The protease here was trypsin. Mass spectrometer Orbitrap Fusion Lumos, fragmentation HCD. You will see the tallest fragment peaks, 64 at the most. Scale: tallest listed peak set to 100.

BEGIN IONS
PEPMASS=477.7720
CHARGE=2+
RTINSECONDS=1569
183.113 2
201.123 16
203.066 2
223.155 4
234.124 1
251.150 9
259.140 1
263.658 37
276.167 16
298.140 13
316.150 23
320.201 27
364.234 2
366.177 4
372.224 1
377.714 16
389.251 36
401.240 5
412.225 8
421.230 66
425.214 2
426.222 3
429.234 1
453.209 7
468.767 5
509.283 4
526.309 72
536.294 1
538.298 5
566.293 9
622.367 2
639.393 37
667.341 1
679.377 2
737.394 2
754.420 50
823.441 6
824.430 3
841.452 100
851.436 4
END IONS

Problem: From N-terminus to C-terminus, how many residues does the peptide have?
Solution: The peptide is 8 residues long.

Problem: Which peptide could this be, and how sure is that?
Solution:
#1 ISDIHITR (0.99)

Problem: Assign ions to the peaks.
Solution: 276.167 (y2+) | 389.251 (y3+) | 526.309 (y4+) | 263.658 (y4++) | 639.393 (y5+) | 320.201 (y5++) | 754.420 (y6+) | 377.714 (y6++) | 841.452 (y7+) | 421.230 (y7++) | 201.123 (b2+) | 316.150 (b3+) | 429.234 (b4+) | 566.293 (b5+) | 679.377 (b6+) | 259.140 (y2-NH3+) | 372.224 (y3-NH3+) | 509.283 (y4-NH3+) | 622.367 (y5-NH3+) | 737.394 (y6-NH3+) | 823.441 (y7-H2O+) | 824.430 (y7-NH3+) | 412.225 (y7-H2O++) | 183.113 (b2-H2O+) | 298.140 (b3-H2O+) | 401.240 (a4+) | 538.298 (a5+) | 468.767 (precursor-H2O++) | 203.066 (int(SD)) | 223.155 (int(IH-CO)) | 251.150 (int(IH)) | 364.234 (int(IHI)) | 366.177 (int(DIH)) | 453.209 (int(SDIH))

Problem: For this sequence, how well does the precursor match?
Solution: Error in ppm: 0.0 (calculated m/z 477.7720).

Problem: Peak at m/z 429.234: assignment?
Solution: At m/z 429.234: b4+, corresponding to the first 4 residues (ISDI), charge 1+.

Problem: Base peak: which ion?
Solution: The ion observed at m/z 841.452 is y7+. It represents the last 7 residues (SDIHITR), charge 1+.

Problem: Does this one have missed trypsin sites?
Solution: Count: 0.